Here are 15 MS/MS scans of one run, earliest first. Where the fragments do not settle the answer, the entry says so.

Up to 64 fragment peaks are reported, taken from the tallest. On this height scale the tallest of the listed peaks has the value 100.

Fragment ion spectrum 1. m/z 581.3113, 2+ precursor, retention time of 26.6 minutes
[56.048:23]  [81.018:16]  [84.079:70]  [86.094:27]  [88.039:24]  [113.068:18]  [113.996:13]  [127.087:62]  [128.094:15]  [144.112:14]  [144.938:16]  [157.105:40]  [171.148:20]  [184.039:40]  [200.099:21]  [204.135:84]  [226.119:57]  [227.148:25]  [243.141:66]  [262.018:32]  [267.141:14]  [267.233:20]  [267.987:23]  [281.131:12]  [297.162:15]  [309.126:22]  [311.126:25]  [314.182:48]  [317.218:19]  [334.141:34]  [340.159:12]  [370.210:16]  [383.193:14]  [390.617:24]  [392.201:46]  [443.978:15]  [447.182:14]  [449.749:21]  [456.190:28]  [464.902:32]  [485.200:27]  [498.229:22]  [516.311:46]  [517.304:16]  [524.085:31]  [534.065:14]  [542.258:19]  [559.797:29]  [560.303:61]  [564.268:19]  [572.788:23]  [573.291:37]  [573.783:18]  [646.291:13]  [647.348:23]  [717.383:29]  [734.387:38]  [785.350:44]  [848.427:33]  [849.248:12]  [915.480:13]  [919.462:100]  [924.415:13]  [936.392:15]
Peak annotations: 86.094 (L/I immonium) | 204.135 (y2+) | 226.119 (b2-NH3+) | 243.141 (b2+) | 297.162 (b3-NH3+) | 314.182 (b3+) | 317.218 (y3+) | 370.210 (internal AQLG) | 498.229 (b5-NH3+) | 516.311 (y5+) | 572.788 (precursor-NH3++) | 646.291 (b6+) | 647.348 (y6+) | 734.387 (y7+) | 848.427 (y8+) | 919.462 (y9+)
Sequence: AK[Carbamyl]ANSMAQLGK (90%)
Modifications: carbamylation on K2
Precursor error: +9.3 ppm

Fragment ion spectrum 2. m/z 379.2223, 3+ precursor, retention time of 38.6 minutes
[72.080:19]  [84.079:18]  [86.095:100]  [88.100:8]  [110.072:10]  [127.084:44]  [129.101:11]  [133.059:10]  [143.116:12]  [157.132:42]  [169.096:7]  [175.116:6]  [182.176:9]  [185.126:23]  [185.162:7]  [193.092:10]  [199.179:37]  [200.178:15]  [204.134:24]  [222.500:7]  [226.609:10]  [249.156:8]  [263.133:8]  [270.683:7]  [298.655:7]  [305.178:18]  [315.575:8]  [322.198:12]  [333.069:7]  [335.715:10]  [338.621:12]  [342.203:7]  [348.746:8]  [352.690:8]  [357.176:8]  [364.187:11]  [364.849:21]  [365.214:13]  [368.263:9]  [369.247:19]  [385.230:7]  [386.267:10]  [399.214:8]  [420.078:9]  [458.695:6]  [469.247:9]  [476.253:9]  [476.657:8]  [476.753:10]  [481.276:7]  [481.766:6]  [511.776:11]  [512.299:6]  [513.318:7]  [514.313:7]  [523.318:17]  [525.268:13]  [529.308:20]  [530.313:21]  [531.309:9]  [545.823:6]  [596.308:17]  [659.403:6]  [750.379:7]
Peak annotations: 86.095 (L/I immonium) | 129.101 (y1-H2O+) | 157.132 (a2+) | 185.126 (b2+) | 204.134 (y2+) | 263.133 (y5++) | 270.683 (b5++) | 298.655 (y6++) | 305.178 (y3+) | 369.247 (b4+) | 511.776 (y10++) | 523.318 (b5-NH3+) | 525.268 (y5+) | 596.308 (y6+) | 750.379 (y7-NH3+)
Sequence: IAIAK[Carbamyl]AGYTGK (90%)
Modifications: carbamylation on K5
Precursor error: +4.7 ppm

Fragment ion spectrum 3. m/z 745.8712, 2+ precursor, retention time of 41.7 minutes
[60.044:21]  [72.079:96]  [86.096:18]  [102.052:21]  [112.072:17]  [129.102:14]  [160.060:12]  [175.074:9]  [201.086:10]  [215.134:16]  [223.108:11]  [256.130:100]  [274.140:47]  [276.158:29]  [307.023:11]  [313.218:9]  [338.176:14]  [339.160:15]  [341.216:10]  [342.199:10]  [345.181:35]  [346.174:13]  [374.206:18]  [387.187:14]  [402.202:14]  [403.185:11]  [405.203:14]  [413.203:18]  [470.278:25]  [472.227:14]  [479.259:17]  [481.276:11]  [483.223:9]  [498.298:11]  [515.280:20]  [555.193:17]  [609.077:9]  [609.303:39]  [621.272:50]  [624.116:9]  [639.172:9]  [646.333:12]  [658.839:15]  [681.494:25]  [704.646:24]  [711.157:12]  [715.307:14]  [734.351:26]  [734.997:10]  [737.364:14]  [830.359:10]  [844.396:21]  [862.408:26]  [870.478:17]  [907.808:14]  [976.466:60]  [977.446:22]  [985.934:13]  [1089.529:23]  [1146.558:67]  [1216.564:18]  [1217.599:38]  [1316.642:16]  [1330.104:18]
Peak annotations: no assignments
Sequence: no reliable match

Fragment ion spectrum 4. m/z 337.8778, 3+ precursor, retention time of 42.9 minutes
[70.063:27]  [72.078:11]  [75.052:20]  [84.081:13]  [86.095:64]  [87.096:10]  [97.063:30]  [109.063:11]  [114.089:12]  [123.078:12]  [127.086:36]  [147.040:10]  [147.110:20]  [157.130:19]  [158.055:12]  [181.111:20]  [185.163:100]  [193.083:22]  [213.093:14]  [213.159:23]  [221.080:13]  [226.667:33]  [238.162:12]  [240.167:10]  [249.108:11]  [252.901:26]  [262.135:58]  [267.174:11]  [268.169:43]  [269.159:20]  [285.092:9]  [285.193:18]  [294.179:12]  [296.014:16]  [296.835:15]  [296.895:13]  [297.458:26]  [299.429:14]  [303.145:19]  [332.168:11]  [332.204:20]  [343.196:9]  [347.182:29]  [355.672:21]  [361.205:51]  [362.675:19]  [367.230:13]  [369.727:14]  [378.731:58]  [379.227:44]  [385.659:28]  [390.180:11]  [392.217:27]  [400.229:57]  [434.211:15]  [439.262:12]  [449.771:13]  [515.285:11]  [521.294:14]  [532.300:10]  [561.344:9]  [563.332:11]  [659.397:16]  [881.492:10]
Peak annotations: 70.063 (P immonium) | 72.078 (V immonium) | 84.081 (K-NH3 immonium) | 86.095 (L/I immonium) | 147.110 (y1+) | 185.163 (a2+) | 213.159 (b2+) | 262.135 (y2+) | 332.204 (precursor-NH3+++) | 343.196 (y3-H2O+) | 361.205 (y3+) | 367.230 (b4+) | 400.229 (y7++) | 439.262 (internal PGIK[Carbamyl]) | 449.771 (y8++) | 515.285 (y4-NH3+) | 532.300 (y4+) | 881.492 (y8-NH3+)
Sequence: IVPGIK[Carbamyl]VDK (90%)
Modifications: carbamylation on K6
Precursor error: -0.8 ppm

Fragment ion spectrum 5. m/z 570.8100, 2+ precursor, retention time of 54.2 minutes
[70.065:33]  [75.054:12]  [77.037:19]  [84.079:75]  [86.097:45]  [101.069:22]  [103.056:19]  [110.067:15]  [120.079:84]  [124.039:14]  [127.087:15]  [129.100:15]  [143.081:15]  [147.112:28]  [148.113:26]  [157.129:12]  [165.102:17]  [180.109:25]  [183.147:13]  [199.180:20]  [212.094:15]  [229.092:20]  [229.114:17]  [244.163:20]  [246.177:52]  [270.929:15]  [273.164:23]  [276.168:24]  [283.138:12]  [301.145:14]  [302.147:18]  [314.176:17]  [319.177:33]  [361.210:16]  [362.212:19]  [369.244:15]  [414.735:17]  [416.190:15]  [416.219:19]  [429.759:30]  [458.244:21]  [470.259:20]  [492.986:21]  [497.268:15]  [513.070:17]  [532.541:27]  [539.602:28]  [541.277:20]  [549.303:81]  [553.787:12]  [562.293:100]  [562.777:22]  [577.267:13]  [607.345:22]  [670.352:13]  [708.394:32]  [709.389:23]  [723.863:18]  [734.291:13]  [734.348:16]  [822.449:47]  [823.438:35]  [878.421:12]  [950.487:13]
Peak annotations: 120.079 (F immonium) | 147.112 (y1+) | 246.177 (y2+) | 302.147 (b2-NH3+) | 319.177 (b2+) | 361.210 (y3+) | 416.190 (b3-NH3+) | 497.268 (y8++) | 562.293 (precursor-NH3++) | 607.345 (y5+) | 708.394 (y6+) | 822.449 (y7+) | 878.421 (b7-NH3+)
Sequence: FK[Carbamyl]NTVFDVK (90%)
Modifications: carbamylation on K2
Precursor error: +7.0 ppm

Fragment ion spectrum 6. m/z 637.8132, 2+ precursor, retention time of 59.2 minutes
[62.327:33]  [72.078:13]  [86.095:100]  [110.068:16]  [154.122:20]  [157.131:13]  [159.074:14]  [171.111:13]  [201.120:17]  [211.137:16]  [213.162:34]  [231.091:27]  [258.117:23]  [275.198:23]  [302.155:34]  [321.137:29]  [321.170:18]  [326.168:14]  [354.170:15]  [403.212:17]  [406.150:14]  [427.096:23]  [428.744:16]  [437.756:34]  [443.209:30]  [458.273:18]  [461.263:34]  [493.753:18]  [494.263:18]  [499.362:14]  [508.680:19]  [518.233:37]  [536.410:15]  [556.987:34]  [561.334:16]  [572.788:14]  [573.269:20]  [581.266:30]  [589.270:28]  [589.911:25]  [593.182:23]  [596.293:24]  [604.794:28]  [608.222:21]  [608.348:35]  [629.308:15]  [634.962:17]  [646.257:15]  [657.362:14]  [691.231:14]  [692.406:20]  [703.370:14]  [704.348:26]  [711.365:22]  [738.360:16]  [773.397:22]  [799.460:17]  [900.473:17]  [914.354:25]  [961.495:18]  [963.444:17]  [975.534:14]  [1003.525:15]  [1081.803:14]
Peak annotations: 86.095 (L/I immonium) | 354.170 (b3-H2O+) | 403.212 (y3+) | 443.209 (y8-NH3++) | 518.233 (y4+) | 572.788 (y10++) | 589.270 (y5+) | 738.360 (b7-H2O+) | 773.397 (y7+)
Sequence: EELEALADPMR as its M+1 isotope (98%)
Modifications: none

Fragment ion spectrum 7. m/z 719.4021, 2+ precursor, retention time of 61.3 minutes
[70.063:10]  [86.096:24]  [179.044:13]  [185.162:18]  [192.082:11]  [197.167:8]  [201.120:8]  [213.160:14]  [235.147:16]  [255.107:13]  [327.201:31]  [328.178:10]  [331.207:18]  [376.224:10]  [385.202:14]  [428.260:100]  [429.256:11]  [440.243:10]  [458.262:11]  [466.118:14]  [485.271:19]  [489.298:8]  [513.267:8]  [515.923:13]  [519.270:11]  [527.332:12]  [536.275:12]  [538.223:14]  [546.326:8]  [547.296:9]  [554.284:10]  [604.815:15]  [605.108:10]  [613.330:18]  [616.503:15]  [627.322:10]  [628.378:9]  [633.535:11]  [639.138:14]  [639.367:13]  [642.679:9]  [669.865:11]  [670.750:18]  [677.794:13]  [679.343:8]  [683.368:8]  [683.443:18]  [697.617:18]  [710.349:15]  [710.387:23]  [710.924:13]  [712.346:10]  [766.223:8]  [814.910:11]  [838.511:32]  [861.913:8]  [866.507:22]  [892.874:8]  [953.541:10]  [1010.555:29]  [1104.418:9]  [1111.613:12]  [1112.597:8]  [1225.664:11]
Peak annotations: 70.063 (P immonium) | 86.096 (L/I immonium) | 185.162 (a2+) | 213.160 (b2+) | 327.201 (b3+) | 331.207 (y3+) | 428.260 (y4+) | 485.271 (b5+) | 527.332 (y5+) | 547.296 (y11-H2O++) | 604.815 (y12-NH3++) | 613.330 (y12++) | 628.378 (y6+) | 669.865 (y13++) | 679.343 (b7-H2O+) | 710.387 (precursor-H2O++) | 838.511 (y8+) | 953.541 (y9+) | 1010.555 (b10+) | 1111.613 (y11+) | 1225.664 (y12+)
Sequence: VLNTGS[Formyl]PITVPVGR (75%); or something unlisted (25%)

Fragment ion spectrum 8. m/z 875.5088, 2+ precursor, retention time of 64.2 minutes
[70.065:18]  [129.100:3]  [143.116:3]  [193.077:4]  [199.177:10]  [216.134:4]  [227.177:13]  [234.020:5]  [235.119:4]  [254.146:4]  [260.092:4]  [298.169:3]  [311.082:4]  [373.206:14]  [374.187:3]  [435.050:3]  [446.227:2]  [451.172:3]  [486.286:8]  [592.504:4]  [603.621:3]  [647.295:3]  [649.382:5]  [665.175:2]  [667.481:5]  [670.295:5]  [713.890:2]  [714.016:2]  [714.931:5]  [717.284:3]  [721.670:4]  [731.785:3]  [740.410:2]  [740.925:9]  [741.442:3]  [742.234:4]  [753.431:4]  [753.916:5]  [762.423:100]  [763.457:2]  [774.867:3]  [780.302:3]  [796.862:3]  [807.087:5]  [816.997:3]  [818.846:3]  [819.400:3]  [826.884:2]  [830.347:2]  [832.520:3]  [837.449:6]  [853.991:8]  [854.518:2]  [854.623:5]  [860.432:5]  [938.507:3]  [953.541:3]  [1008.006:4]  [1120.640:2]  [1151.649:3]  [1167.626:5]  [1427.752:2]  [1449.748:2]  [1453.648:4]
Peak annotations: 70.065 (P immonium) | 199.177 (a2+) | 227.177 (b2+) | 373.206 (y3+) | 486.286 (y4+) | 713.890 (y13++) | 753.431 (y14-H2O++) | 753.916 (y14-NH3++) | 762.423 (y14++) | 953.541 (y9-NH3+) | 1151.649 (b11+)
Sequence: ILPPSK[Carbamyl]TNSGIILPEK (40%); or something unlisted (60%)

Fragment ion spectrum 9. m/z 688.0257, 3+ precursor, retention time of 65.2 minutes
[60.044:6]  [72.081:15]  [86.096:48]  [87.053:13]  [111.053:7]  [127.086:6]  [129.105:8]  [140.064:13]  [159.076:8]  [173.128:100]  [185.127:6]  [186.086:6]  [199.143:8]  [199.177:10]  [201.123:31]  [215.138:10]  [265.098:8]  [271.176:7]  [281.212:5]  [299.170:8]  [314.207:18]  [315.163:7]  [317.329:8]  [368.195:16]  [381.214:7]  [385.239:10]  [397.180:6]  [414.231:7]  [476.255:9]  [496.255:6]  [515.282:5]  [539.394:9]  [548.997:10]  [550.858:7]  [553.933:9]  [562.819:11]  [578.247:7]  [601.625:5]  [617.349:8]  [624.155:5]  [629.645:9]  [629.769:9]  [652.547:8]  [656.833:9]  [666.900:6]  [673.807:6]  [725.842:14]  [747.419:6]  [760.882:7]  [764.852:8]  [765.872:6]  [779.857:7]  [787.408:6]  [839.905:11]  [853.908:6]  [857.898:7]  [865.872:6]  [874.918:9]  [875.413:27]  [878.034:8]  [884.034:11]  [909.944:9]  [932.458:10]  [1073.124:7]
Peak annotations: no assignments
Sequence: unidentified

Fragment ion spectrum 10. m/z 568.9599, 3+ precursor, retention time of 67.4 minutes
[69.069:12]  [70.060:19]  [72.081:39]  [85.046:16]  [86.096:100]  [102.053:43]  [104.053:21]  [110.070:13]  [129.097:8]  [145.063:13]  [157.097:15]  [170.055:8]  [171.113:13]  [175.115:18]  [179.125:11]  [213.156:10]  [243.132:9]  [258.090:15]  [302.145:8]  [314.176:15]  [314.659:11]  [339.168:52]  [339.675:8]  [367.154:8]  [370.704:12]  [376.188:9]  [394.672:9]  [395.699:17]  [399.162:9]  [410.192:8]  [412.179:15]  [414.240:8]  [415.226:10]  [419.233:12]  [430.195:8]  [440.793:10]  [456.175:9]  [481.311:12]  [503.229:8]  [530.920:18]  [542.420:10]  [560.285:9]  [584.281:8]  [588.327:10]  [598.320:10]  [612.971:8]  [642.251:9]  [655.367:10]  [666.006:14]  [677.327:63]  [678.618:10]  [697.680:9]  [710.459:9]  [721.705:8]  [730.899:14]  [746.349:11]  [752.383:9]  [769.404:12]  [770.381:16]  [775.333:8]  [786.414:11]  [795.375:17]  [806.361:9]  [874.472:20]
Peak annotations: 72.081 (V immonium) | 86.096 (L/I immonium) | 102.053 (E immonium) | 104.053 (M immonium) | 171.113 (b2+) | 339.168 (y6++) | 655.367 (b6+) | 677.327 (y6+) | 769.404 (b7-NH3+) | 786.414 (b7+) | 806.361 (y7+)
Sequence: VAAK[Carbamyl]LEMLEPC[Carbamidomethyl]SSVK (35%); or something unlisted (65%)

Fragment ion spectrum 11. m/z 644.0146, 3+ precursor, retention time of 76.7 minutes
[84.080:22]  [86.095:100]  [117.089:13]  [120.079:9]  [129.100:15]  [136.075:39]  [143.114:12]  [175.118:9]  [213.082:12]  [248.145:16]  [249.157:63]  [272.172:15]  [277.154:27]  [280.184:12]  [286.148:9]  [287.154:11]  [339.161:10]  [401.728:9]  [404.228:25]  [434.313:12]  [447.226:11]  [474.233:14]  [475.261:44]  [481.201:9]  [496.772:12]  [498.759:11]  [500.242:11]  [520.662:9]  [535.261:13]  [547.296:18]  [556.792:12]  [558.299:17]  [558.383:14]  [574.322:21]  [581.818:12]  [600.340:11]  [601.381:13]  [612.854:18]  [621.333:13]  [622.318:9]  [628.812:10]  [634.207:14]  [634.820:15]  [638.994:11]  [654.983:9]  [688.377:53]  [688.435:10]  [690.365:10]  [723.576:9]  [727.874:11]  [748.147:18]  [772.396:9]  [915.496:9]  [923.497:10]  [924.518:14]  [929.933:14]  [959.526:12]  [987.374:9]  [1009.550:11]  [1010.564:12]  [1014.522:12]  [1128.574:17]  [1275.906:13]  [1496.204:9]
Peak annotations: 86.095 (L/I immonium) | 120.079 (F immonium) | 175.118 (y1+) | 286.148 (y2-NH3+) | 404.228 (y3+) | 474.233 (internal PFTQ) | 475.261 (y4+) | 574.322 (y5+) | 688.377 (y6+) | 772.396 (b8+) | 915.496 (y8+) | 1014.522 (b10+) | 1128.574 (b11+)
Sequence: APFTQGLGLENINVATQR as its M+1 isotope (90%)
Modifications: none

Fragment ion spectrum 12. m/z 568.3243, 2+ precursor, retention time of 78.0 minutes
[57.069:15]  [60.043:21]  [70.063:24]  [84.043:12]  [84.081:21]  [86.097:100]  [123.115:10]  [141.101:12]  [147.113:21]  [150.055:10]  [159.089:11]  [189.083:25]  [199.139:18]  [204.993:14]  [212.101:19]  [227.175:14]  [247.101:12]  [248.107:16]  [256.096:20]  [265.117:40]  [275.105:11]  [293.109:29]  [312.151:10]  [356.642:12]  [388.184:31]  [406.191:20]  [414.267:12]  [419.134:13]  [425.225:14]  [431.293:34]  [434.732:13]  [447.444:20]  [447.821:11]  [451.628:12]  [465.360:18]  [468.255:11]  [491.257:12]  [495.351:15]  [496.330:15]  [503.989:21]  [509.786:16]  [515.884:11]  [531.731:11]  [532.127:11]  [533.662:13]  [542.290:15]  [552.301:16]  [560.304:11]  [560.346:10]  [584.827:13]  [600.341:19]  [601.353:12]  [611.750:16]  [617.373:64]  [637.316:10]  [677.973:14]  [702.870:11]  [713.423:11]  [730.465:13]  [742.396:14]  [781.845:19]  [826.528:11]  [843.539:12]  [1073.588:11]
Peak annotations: 84.043 (E-H2O immonium) | 84.081 (K-NH3 immonium) | 86.097 (L/I immonium) | 147.113 (y1+) | 159.089 (W immonium) | 265.117 (a2+) | 275.105 (b2-H2O+) | 293.109 (b2+) | 388.184 (b3-H2O+) | 406.191 (b3+) | 414.267 (y3-NH3+) | 431.293 (y3+) | 600.341 (y4-NH3+) | 617.373 (y4+) | 713.423 (y5-NH3+) | 730.465 (y5+) | 826.528 (y6-NH3+) | 843.539 (y6+)
Sequence: EYLLWLK[Carbamyl]K (80%); or EYLLWLKK[Carbamyl] (10%)
The doubt is over which residue is modified.

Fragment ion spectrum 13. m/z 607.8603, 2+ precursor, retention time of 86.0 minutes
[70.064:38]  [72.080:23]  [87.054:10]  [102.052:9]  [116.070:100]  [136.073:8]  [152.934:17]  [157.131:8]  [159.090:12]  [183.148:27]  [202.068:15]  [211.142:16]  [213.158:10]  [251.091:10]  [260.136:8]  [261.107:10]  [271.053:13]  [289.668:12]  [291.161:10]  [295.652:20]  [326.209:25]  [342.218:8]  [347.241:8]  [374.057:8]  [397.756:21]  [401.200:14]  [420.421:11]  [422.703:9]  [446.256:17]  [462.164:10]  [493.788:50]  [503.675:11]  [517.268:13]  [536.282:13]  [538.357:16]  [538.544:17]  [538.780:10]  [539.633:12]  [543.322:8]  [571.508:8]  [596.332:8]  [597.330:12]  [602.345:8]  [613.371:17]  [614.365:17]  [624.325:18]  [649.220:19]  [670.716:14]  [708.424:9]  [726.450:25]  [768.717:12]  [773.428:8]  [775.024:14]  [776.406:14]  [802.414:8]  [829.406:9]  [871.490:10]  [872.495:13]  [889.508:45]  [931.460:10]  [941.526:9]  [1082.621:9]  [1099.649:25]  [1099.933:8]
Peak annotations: 70.064 (P immonium) | 72.080 (V immonium) | 116.070 (y1+) | 211.142 (y2-H2O+) | 326.209 (y3+) | 493.788 (b9++) | 596.332 (b6-NH3+) | 602.345 (y5+) | 613.371 (b6+) | 726.450 (b7+) | 871.490 (b8-H2O+) | 872.495 (b8-NH3+) | 889.508 (b8+) | 1082.621 (b10-NH3+) | 1099.649 (b10+)
Sequence: ATGK[Carbamyl]IVIYPIP (45%); or [Carbamyl]-ATGKIVIYPIP (25%); or something unlisted (30%)
The doubt is over which residue is modified.

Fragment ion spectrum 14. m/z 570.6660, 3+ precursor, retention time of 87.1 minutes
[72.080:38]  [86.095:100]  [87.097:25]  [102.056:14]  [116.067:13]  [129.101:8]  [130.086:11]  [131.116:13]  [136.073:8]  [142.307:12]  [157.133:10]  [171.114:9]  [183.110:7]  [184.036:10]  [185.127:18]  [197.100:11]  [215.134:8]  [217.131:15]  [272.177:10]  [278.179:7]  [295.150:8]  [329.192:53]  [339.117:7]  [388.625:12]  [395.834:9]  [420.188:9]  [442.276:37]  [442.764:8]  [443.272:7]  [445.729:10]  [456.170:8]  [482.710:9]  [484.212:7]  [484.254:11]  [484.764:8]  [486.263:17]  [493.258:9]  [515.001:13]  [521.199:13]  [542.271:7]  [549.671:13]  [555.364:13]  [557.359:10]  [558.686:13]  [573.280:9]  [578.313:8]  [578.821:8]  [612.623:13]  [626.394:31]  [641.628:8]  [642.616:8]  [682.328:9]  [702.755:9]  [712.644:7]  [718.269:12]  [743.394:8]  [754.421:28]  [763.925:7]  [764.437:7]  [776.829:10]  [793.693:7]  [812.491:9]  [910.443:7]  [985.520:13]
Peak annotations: no assignments
Sequence: no peptide assigned

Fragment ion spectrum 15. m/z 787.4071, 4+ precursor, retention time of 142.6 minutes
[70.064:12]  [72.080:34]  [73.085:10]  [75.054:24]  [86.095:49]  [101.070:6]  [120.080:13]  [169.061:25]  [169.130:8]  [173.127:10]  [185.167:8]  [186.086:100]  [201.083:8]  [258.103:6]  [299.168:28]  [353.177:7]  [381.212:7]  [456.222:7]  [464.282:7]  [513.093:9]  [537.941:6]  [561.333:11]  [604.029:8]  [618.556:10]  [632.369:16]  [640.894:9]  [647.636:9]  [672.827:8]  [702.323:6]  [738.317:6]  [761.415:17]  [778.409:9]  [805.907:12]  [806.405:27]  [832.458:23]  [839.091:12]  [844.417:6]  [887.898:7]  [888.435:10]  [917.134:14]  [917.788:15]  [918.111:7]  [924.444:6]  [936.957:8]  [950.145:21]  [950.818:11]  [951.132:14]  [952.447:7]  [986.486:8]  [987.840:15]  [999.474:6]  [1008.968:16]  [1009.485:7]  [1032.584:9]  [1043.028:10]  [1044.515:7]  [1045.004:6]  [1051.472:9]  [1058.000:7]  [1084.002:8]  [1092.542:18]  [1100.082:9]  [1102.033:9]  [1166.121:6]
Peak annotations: 70.064 (P immonium) | 72.080 (V immonium) | 86.095 (L/I immonium) | 101.070 (Q immonium) | 120.080 (F immonium) | 169.061 (b2-NH3+) | 186.086 (b2+) | 299.168 (b3+) | 381.212 (y7++) | 464.282 (y4+) | 561.333 (y5+) | 632.369 (y6+) | 761.415 (y7+) | 778.409 (y16-NH3++) | 832.458 (y8+) | 986.486 (y19++) | 1032.584 (y10+) | 1043.028 (y20++) | 1044.515 (b10-H2O+)
Sequence: GQIVSFGEMLIDFVPTVSGVSLAEAPGFLK with a calcium ion in place of two protons (+37.947 Da); the site is not settled (40%); or something unlisted (60%)

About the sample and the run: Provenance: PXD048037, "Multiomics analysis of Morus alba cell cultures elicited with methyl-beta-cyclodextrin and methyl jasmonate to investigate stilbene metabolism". The biological material was derived from Morus alba. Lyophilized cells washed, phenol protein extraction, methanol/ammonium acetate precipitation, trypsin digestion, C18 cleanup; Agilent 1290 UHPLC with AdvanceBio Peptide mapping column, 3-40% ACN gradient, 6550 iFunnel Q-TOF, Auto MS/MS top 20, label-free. Recorded for this sample: material: suspension culture cells; extract: total protein, phenol extraction, tryptic digest. The peptides come from proteins digested with trypsin. The instrument in this experiment was 6550 iFunnel Q-TOF LC/MS; ions were fragmented by CID.